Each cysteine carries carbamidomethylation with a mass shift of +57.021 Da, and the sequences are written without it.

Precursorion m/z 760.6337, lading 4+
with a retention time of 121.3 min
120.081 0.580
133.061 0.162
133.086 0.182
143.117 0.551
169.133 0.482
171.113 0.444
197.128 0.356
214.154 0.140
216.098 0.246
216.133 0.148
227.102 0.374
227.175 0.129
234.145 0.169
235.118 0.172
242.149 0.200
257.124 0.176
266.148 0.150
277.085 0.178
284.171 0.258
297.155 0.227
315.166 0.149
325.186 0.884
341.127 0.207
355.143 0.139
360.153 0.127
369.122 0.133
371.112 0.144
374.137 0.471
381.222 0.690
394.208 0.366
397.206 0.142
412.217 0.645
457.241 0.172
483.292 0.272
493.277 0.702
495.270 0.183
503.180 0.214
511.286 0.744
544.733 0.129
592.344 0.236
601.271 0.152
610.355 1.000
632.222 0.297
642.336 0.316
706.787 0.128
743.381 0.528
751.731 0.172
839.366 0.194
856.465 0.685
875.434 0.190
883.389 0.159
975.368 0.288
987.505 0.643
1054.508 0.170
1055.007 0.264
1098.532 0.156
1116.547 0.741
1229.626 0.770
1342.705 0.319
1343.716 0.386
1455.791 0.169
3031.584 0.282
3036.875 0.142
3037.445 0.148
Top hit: PVQSVVPEM[Oxidation]EESGAQLLLEMLTFNPHK
Conf.: 0.99
Precursor error: -1.2 ppm
Matched intensity: 74%
Cleavages seen: 16 of 26
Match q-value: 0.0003
Source protein: Cyclin-dependent kinase 4 (CDK4, P11802)
Location: 256-282
Observed mass: 3038.506 Da
Annotation: 284.171 = y2 | 381.222 = y3 | 495.270 = y4 | 642.336 = y5 | 743.381 = y6 | 856.465 = y7 | 987.505 = y8 | 1116.547 = y9 | 1229.626 = y10 | 1342.705 = y11 | 1455.791 = y12 | 197.128 = b2 | 325.186 = b3 | 412.217 = b4 | 511.286 = b5 | 610.355 = b6 | 1098.532 = y9-H2O | 394.208 = b4-H2O | 493.277 = b5-H2O | 592.344 = b6-H2O | 169.133 = a2 | 483.292 = a5 | 214.154 = int(QL-CO) | 216.098 = int(QS) | 227.102 = int(PE) | 227.175 = int(LL) | 235.118 = int(PH) | 242.149 = int(QL) | 257.124 = int(GAQ) | 277.085 = int(EM[Oxidation]) | 297.155 = int(VQS-H2O) | 315.166 = int(VQS) | 374.137 = int(PEM[Oxidation]) | 503.180 = int(PEM[Oxidation]E) | 632.222 = int(PEM[Oxidation]EE) | 120.081 = imm. F | 1343.716 = y11 13C

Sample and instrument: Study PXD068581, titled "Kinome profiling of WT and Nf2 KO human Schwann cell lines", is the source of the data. Sample source (organism): Homo sapiens. Sample conditions: strain: hTERT ipn02.3 2lambda Schwann cell line; material: cultured Schwann cells; genotype: NF2 knockout; clone: NF2 knockout clone 3; medium: DMEM with 10% fetal bovine serum; extract: multiplexed kinase inhibitor bead (MIB) enrichment. The peptides come from proteins digested with trypsin. Instrument and fragmentation method: Q Exactive HF, HCD.